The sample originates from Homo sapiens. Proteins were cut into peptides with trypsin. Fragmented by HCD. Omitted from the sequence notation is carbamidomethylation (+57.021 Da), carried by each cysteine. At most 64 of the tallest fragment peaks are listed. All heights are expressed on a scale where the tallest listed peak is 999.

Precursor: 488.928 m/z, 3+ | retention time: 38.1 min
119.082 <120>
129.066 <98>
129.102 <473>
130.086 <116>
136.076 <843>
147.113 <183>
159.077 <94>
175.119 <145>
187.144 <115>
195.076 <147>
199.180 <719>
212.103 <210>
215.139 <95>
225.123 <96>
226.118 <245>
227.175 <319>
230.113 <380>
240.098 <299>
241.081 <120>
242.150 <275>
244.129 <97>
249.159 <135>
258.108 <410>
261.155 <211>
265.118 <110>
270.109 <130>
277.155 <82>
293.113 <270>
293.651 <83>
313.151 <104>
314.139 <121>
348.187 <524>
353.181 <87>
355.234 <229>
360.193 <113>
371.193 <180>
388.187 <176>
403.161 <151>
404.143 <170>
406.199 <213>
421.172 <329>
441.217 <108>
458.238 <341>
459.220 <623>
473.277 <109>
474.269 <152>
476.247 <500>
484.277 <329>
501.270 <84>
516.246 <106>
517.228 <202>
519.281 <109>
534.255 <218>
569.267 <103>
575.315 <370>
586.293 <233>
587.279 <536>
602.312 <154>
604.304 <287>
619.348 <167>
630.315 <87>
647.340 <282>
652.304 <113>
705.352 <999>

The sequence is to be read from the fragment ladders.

From precursor m/z 488.928 and charge 3+, the neutral mass comes to 1463.762 Da.

The y-ion series, read from the C-terminus, with a start of 19.018 (water plus a proton):
y1 147.113: +128.095 = K
y2 261.155: +114.042 = N
y3 348.187: +87.032 = S
y4 476.247: +128.060 = Q
y5 604.304: +128.057 = Q
y6 705.352: +101.048 = T
MH+ exceeds the last y ion by 759.42, corresponding to a gap that this step does not resolve

b ions in order from the N-terminus, measured from a proton (1.007):
b2 227.175: +226.168 = possibly L/I + L/I
b3 355.234: +128.059 = Q
b4 484.277: +129.043 = E
b5 647.340: +163.063 = Y

Given the precursor mass, the b ion at 647.340 and the y ion at 705.352 break bonds that are 113.08 apart: L/I

That gives <226.168>QEYLTQQSNK; these steps do not settle the rest. Each L may be isoleucine.

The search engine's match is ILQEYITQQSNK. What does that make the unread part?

226.168 = IL (calculated 226.168)
Its calculated mass is 1463.762 Da, and the precursor gives 1463.762.

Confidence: very high
Fragment annotation: 129.102: y1-H2O, 130.086: y1-NH3, 136.076: Imm-Y, 147.113: y1, 187.144: int. IT-CO, 199.180: a2, 215.139: int. IT, 227.175: b2, 230.113: y4-NH3^2, 240.098: int. QE-H2O, 242.150: int. LQ, 244.129: y2-NH3, 249.159: int. YI-CO, 258.108: int. QE, 261.155: y2, 265.118: int. EY-CO, 277.155: int. YI, 293.113: int. EY, 293.651: y5-H2O^2, 348.187: y3, 353.181: y6^2, 355.234: b3, 371.193: int. LQE, 388.187: int. EYI-H2O, 403.161: int. QEY-H2O, 406.199: int. EYI, 421.172: int. QEY, 458.238: y4-H2O, 459.220: y4-NH3, 476.247: y4, 484.277: b4, 534.255: int. LQEY, 586.293: y5-H2O, 587.279: y5-NH3, 604.304: y5, 619.348: a5, 630.315: b5-NH3, 647.340: b5, 705.352: y6